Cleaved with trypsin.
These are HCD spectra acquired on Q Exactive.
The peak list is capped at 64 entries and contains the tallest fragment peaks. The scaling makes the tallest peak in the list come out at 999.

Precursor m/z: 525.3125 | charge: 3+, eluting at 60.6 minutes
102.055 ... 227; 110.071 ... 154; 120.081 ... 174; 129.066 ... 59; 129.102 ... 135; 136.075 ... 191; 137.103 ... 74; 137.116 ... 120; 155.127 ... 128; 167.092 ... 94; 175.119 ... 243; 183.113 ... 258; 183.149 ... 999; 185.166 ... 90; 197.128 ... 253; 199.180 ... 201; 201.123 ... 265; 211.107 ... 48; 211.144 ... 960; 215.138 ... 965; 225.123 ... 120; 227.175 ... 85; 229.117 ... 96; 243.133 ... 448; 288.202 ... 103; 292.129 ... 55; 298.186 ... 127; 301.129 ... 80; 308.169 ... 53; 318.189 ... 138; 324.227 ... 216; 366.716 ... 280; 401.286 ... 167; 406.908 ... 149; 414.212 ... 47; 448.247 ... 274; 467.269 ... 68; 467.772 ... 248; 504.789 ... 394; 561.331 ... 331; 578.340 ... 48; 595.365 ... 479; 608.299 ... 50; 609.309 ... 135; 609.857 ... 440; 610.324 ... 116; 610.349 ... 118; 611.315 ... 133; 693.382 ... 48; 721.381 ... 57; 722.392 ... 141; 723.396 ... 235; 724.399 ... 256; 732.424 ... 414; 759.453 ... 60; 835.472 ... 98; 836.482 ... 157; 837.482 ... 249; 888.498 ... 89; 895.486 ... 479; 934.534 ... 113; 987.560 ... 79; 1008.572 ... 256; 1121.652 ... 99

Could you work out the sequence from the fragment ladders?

The neutral mass is 1572.916 Da for the 3+ precursor at m/z 525.3125.

y series (read from the C-terminus; start 19.018, water plus a proton):
y1 175.119: +156.101 = R
y2 288.202: +113.083 = L/I
y3 401.286: +113.084 = L/I
y4 595.365: +194.079 = H(+57.02)
y5 732.424: +137.059 = H
y6 895.486: +163.062 = Y
y7 1008.572: +113.086 = L/I
y8 1121.652: +113.080 = L/I
Delta (MH+ - last y): 452.27 = an unread stretch

The steps fix {452.27}LLYHH[Carbamidomethyl]LLR, where a mass stands for residues that they leave open. L is written for L/I.

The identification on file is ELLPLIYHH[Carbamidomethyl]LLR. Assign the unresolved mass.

- ELLP: calculated 452.263, observed 452.27
Calculated mass 1572.914 Da; observed 1572.916 Da.

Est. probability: 0.90
Assigned peaks: 175.119 y1 | 288.202 y2 | 401.286 y3 | 595.365 y4 | 298.186 y4²⁺ | 732.424 y5 | 366.716 y5²⁺ | 895.486 y6 | 448.247 y6²⁺ | 1008.572 y7 | 504.789 y7²⁺ | 1121.652 y8 | 561.331 y8²⁺ | 609.857 y9²⁺ | 406.908 y9³⁺ | 243.133 b2 | 578.340 y4-NH3 | 225.123 b2-H2O | 102.055 a1 | 215.138 a2 | 183.149 internal-LP-CO | 199.180 internal-LL-CO | 211.144 internal-LP | 227.175 internal-LL | 301.129 internal-YH | 308.169 internal-H[Carbamidomethyl]L | 324.227 internal-LLP | 414.212 internal-IYH | 110.071 imm H | 136.075 imm Y